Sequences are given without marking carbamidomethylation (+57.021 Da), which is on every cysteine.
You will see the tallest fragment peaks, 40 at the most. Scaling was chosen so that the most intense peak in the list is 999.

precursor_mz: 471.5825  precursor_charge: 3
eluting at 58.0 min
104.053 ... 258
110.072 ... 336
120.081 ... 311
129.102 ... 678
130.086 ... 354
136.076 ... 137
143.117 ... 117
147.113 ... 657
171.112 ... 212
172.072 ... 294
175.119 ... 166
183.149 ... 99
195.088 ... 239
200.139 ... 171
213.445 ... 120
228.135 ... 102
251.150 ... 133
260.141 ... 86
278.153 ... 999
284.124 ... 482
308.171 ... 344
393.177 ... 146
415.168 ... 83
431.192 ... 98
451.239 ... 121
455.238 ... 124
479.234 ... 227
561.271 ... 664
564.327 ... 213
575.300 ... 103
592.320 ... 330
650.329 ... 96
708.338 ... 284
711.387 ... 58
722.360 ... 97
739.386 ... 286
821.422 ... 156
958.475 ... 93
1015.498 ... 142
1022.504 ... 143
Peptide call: IGNIGHLFPADMK
How sure: near certain
Calculated mass: 1411.7282 Da | Explained intensity: 83% | Bonds covered: 10 of 12 | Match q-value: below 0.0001 | From protein: Alanine--glyoxylate aminotransferase (DPMN_090540, A0A9D4KY91) | Protein positions: 376-388 | Protein's organism: Dreissena polymorpha | Neutral mass: 1411.726 Da
Peak identities: y(1) (147.113), y(2) (278.153), y(3) (393.177), y(5) (561.271), y(6) (708.338), y(7) (821.422), y(8) (958.475), y(9) (1015.498), y(12)(2+) (650.329), b(2) (171.112), b(6) (592.320), y(1)-18 (129.102), y(1)-17 (130.086), y(2)-18 (260.141), a(2) (143.117), a(6) (564.327), internal GN (172.072), internal GH (195.088), internal NI-28 (200.139), internal NI (228.135), internal HL (251.150), internal PAD (284.124), internal IGH (308.171), internal FPAD (431.192), internal GHLF (455.238), immonium M (104.053), immonium H (110.072), immonium F (120.081)

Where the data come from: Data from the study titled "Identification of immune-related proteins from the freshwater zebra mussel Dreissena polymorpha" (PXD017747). The sample was taken from Dreissena polymorpha. Protein digestion was performed with trypsin. Source instrument: Q Exactive HF.